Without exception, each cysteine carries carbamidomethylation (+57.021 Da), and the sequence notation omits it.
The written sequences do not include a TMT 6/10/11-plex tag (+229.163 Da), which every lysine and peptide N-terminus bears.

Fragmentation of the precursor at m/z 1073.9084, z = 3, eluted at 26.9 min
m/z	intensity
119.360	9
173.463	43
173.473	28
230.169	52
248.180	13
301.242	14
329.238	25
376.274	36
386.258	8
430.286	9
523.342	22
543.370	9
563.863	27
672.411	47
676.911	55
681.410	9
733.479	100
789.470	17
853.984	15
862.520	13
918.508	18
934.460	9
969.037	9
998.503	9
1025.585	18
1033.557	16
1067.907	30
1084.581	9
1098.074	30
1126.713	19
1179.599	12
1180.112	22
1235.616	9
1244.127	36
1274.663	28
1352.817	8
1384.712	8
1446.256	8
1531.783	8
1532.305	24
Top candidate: VTLEPKPEPQEETEEYEPLFK
ID confidence: 99%
Not ruled out: none close
Calculated monoisotopic mass: 3218.7207 Da
Error: -5.4 ppm
Bonds covered: 16 of 20
From protein: Altered inheritance of mitochondria protein 21 (CTHT_0042770, G0SAM1)
Order not shown by the fragments: P5-K6, P7-E8, P9-Q10, P18-L19
Interpreted peaks: y1 376.274, y2 523.342, y4 733.479, y5 862.520, y6 1025.585, y9 1384.712, y13++ 934.460, y17++ 1274.663, y20++ 1446.256, b1 329.238, b2 430.286, b3 543.370, b4 672.411, b6 1126.713, b6++ 563.863, b8 1352.817, b8++ 676.911, b10++ 789.470, b11++ 853.984, b12++ 918.508, b13++ 969.037, b14++ 1033.557, b15++ 1098.074, b16++ 1179.599, b17++ 1244.127, b17-NH3++ 1235.616, a1 301.242, parent-H2O+++ 1067.907, int. EPKP 681.410, tag ion 230.169

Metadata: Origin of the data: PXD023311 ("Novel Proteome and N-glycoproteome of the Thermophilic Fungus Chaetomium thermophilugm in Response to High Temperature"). Species of origin: Thermochaetoides thermophila. Sample conditions: strain: CGMCC 3.17990; material: mycelium; medium: CCM medium; time: 3 days growth; temperature: 30, 50 and 55 °C mixed in one TMT set; fraction: 7. Protein digestion was performed with trypsin. Fragmentation was carried out by HCD, with Q Exactive Plus as the instrument.